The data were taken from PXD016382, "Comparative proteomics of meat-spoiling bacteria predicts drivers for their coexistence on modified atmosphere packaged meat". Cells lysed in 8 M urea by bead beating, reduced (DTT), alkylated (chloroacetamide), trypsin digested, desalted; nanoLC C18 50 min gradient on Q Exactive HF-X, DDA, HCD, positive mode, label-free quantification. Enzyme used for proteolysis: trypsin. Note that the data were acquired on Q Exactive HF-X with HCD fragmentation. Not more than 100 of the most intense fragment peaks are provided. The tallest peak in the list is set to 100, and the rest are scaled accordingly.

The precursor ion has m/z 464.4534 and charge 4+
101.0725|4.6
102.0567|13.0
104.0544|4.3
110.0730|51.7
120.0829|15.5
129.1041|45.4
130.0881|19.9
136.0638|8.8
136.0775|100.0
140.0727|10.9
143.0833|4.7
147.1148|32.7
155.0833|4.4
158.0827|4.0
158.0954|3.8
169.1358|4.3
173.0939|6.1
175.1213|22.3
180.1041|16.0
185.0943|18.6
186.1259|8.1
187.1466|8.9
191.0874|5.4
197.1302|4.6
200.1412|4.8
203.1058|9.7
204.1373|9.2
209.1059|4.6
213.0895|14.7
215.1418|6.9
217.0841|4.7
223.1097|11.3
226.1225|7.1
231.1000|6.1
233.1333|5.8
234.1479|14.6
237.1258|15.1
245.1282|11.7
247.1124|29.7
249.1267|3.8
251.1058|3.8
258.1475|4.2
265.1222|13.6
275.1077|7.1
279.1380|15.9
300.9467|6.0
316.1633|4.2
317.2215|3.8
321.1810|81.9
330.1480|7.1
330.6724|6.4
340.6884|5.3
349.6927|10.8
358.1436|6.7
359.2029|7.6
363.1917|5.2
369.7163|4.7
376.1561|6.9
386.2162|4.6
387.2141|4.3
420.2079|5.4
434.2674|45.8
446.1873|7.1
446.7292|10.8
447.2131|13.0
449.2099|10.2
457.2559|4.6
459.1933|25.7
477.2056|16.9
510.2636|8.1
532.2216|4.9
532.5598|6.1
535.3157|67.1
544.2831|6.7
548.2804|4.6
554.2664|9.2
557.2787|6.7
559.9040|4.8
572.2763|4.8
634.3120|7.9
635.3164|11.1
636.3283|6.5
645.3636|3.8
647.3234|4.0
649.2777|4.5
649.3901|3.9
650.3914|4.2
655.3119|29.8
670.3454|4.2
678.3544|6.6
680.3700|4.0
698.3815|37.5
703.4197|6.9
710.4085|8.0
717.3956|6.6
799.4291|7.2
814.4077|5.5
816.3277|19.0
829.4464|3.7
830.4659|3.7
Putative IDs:
1. LM(ox)DENHSDYSHFSEK | secure
Formula: C78H111N21O30S; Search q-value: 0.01; Taxon: Carnobacterium maltaromaticum; Neutral mass: 1853.784 Da
Peak labels:
mz,ion
147.1148,y1
363.1917,y3
510.2636,y4
647.3234,y5
449.2099,y7++
532.2216,y13+++
376.1561,b3
129.1041,y1-H2O
130.0881,y1-NH3
258.1475,y2-H2O
173.0939,y3-H2O++
197.1302,b2-CH4SO
358.1436,b3-H2O
233.1333,a2
102.0567,imm E
104.0544,imm M
110.0730,imm H
120.0829,imm F
136.0775,imm Y
532.5598,y13+++ M+1